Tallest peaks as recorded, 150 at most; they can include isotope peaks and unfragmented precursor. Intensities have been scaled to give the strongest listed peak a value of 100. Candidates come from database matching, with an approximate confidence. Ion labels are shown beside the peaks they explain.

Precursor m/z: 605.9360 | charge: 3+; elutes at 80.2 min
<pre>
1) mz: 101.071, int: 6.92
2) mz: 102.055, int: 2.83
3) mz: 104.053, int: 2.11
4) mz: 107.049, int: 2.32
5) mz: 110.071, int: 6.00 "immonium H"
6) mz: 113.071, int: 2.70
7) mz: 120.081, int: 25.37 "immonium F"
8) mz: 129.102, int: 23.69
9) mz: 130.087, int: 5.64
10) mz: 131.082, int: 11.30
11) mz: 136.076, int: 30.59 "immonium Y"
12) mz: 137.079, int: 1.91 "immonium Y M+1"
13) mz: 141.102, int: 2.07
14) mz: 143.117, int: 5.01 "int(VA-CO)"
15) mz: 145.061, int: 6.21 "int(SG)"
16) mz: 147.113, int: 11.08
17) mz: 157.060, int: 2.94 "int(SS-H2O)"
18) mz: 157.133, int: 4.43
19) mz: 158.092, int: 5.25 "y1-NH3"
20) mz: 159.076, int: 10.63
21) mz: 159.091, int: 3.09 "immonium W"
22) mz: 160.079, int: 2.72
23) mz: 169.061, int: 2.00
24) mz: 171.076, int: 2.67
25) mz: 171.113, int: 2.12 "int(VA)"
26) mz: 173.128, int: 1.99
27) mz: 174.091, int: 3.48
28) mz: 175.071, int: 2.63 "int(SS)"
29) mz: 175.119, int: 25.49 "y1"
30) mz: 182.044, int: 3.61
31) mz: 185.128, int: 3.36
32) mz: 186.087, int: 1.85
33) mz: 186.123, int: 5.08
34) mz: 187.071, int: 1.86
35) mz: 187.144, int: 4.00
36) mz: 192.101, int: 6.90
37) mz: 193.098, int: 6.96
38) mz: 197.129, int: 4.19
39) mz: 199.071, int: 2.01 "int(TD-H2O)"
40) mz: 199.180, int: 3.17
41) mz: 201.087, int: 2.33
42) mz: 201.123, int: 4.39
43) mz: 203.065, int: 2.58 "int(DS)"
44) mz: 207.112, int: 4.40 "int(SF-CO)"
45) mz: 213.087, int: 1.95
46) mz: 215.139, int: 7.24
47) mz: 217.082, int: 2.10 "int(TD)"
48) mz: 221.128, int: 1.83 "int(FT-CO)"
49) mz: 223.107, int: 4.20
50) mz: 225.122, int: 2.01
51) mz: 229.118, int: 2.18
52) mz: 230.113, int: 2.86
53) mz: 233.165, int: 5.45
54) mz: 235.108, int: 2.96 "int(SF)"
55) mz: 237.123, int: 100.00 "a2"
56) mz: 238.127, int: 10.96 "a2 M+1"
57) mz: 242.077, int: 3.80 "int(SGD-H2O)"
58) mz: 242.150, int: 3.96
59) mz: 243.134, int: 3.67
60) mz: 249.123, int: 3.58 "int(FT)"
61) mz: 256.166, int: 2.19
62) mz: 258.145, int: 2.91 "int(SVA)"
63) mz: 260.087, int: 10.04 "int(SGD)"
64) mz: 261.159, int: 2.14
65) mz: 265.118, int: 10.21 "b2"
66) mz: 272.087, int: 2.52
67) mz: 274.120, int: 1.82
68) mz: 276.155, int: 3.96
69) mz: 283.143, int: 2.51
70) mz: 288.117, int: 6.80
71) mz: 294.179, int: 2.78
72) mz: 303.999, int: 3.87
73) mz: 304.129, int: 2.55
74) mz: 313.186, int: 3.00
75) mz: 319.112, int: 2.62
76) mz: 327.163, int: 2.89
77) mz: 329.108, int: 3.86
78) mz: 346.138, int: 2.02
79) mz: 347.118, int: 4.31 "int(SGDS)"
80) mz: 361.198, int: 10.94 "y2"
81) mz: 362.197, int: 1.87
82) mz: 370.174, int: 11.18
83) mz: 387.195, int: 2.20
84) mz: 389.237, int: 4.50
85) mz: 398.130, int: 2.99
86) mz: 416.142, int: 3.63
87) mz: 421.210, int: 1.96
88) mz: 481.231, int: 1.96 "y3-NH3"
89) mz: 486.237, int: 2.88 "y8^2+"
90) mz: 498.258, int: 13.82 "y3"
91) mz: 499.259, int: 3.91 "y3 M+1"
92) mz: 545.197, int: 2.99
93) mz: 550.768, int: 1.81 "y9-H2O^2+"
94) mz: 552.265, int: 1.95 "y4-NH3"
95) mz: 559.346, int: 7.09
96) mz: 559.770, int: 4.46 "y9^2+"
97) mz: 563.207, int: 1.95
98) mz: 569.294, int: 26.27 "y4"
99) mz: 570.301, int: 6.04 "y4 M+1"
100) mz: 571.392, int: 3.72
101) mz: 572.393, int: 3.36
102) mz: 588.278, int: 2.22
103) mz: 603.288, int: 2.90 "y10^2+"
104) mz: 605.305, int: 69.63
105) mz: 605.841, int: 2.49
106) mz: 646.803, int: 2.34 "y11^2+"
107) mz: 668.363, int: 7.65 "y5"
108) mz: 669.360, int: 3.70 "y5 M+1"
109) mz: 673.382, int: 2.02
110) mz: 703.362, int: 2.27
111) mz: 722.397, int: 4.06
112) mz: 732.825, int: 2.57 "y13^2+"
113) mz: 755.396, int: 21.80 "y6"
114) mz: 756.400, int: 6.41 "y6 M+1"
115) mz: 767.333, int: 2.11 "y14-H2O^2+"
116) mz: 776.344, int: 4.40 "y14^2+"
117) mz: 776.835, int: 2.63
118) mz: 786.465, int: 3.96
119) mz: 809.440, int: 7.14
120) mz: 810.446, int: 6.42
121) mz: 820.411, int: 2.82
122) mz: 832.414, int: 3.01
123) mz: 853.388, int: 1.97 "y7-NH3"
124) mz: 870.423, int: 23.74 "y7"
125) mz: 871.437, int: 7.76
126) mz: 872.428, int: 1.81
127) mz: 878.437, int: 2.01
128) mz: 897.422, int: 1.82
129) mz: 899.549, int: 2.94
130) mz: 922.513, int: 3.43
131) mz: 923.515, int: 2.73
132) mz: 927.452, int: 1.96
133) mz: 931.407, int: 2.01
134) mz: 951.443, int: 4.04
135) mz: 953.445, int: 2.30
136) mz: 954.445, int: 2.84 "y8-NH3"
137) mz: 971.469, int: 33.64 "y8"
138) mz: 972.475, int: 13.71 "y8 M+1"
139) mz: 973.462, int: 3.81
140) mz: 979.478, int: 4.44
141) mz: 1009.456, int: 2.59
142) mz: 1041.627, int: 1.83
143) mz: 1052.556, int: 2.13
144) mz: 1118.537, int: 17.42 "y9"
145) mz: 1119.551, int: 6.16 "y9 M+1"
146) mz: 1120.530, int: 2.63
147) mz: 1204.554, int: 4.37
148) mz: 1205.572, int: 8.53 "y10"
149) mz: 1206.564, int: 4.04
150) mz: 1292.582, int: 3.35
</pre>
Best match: TYSGDSSFTDSVAHWR (confidence 99%)
Molecular formula: C79H110N22O28
Explained intensity: 54%
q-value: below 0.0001
Measured neutral mass: 1814.786 Da
Residues the ladder does not order: T1-Y2, G4-D5

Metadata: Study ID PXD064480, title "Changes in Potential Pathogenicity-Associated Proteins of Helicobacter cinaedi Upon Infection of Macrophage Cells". This one is from Helicobacter cinaedi CCUG 18818 = ATCC BAA-847. Sample conditions: strain: ATCC BAA-847. Proteolytic enzyme: trypsin. Instrument of acquisition: Q Exactive HF.